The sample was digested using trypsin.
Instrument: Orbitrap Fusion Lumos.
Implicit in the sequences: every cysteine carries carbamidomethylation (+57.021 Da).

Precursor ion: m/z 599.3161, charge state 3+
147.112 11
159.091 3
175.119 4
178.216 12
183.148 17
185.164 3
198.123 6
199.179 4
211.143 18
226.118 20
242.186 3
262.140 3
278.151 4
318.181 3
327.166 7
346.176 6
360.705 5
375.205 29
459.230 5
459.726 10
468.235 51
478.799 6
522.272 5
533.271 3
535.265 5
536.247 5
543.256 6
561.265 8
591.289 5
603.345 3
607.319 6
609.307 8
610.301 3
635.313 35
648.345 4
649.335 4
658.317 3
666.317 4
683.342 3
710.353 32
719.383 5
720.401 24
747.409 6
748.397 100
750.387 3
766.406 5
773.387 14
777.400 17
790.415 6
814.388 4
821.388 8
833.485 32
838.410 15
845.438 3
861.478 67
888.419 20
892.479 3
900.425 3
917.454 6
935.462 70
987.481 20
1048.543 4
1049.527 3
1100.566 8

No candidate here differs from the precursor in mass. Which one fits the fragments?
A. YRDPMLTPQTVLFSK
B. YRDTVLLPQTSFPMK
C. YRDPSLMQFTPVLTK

Choose B, YRDTVLLPQTSFPMK.

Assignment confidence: 99%
Peak labels: 147.11 y(1), 183.15 internal LP-CO, 198.12 internal PQ-CO, 211.14 internal LP, 226.12 internal PQ, 278.15 y(2), 327.17 internal PQT, 375.21 y(3), 459.23 y(8)-H2O²⁺, 459.73 y(8)-NH3²⁺, 468.24 y(8)²⁺, 522.27 y(4), 536.25 b(4), 561.27 internal PQTSF, 591.29 y(5)-H2O, 607.32 a(5), 609.31 y(5), 635.31 b(5), 658.32 internal PQTSFP, 710.35 y(6), 720.40 a(6), 748.40 b(6), 821.39 y(7)-NH3, 833.49 a(7), 838.41 y(7), 861.48 b(7), 917.45 y(8)-H2O, 935.46 y(8), 1048.54 y(9)